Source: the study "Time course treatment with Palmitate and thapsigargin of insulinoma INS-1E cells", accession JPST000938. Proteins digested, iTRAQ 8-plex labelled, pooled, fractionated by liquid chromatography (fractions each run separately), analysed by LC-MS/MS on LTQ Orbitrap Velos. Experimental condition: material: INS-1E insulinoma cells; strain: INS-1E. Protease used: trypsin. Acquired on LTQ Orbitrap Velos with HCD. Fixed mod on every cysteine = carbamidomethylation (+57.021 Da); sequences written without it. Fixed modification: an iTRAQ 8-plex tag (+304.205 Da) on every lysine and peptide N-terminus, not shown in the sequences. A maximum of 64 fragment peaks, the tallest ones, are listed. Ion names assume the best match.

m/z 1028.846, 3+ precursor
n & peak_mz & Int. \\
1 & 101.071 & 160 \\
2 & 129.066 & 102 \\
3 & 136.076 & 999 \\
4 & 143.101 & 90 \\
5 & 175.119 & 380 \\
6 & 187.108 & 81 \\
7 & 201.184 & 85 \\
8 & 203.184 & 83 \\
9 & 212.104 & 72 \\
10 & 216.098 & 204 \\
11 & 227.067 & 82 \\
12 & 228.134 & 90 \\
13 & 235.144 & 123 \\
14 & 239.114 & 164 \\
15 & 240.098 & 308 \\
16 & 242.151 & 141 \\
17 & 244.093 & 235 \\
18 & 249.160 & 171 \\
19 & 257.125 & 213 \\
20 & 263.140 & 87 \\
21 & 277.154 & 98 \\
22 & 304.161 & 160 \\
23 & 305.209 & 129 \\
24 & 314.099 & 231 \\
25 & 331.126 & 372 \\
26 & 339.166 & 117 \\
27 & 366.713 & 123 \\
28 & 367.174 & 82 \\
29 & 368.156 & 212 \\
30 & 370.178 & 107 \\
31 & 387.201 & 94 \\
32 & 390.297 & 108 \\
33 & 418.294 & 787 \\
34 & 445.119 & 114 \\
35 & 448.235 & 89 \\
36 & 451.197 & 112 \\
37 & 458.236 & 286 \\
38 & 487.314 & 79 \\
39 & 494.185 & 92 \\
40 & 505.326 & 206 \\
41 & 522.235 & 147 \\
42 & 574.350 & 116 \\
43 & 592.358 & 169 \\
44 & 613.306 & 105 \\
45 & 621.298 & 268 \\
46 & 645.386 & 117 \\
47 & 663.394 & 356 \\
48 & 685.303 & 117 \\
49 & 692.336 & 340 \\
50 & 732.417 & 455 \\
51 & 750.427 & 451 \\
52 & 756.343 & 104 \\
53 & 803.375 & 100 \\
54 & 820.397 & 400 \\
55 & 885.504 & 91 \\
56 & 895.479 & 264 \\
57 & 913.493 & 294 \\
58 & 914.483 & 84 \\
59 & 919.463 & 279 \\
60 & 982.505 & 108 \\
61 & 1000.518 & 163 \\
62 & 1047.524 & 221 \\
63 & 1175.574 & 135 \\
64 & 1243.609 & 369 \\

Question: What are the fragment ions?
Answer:
175.119,y1
304.161,y2
451.197,y3
522.235,y4
685.303,y5
756.343,y6
418.294,b1
505.326,b2
592.358,b3
663.394,b4
750.427,b5
913.493,b6
1000.518,b7
1243.609,b9
387.201,y3-64
458.236,y4-64
621.298,y5-64
692.336,y6-64
820.397,y7-64
919.463,y8-64
1047.524,y9-64
1175.574,y10-64
487.314,b2-18
574.350,b3-18
645.386,b4-18
732.417,b5-18
895.479,b6-18
982.505,b7-18
390.297,a1
885.504,a6
216.098,internal SQ
228.134,internal QV
235.144,internal VY-28
242.151,internal LQ
244.093,internal QD
249.160,internal YL-28
257.125,internal QQ
263.140,internal VY
277.154,internal YL
331.126,internal SQD
494.185,internal YSQD
101.071,Q immonium
136.076,Y immonium
305.209,cleaved tag
914.483,b6+i

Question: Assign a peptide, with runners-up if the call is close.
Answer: ISSASYSQDVVYLQQQVQAYAM(+15.99)ER
Estimated probability: 99%

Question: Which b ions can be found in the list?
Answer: b1, b2, b3, b4, b5, b6, b7 and b9.

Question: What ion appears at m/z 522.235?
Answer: mz=522.235; ion=y4; description=the last 4 residues (AMER), charge 1+

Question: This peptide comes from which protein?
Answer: Thyroid hormone receptor interactor 11 (Trip11, A0A8I5ZKA2, Rattus norvegicus), residues 1035 to 1058 (other genes whose proteins hold it: 1).